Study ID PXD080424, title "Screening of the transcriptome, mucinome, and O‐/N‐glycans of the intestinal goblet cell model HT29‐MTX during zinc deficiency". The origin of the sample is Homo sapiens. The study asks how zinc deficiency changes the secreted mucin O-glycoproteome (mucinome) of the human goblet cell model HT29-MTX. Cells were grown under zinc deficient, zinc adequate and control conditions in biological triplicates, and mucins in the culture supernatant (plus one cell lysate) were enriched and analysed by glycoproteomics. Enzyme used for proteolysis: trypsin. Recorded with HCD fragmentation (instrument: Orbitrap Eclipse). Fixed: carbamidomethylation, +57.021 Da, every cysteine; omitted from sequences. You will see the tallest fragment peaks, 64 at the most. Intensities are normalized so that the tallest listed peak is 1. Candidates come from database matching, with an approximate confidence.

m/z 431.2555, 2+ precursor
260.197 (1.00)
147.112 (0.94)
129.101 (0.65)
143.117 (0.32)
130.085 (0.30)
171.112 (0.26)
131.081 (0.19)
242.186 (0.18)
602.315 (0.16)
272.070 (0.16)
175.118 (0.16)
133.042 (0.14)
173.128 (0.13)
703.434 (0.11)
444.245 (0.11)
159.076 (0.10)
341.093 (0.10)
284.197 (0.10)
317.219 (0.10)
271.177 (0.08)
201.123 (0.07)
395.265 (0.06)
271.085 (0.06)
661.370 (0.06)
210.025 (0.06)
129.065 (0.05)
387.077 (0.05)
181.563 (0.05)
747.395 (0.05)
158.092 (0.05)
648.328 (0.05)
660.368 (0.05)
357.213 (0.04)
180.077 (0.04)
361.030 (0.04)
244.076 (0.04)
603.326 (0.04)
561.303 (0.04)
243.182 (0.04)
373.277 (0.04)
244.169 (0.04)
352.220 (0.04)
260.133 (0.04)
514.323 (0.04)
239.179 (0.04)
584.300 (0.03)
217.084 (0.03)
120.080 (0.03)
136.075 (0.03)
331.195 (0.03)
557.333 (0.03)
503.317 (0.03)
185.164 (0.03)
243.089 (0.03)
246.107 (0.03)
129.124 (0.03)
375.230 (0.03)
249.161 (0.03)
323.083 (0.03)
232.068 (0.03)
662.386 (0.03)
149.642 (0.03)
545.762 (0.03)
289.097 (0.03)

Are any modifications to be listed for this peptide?
No, nothing to report.

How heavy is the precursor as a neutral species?
It is 860.496 Da, since (m/z − 1.00728) × 2 gives that value.

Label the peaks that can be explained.
129.101 y1-H2O, 130.085 y1-NH3, 131.081 a2, 147.112 y1, 159.076 b2, 173.128 SI-CO internal, 201.123 SI internal, 242.186 y2-H2O, 246.107 b3, 260.197 y2, 352.220 y6²⁺, 357.213 y3-H2O, 444.245 SIKD internal, 503.317 y4, 584.300 b6-H2O, 602.315 b6, 703.434 y6

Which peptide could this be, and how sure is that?
1. SASIKDIK (prob. 99%)

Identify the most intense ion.
Ion y2 is the peak at m/z 260.197: the last 2 residues (IK), charge 1+.

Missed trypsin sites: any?
1 found, after K5.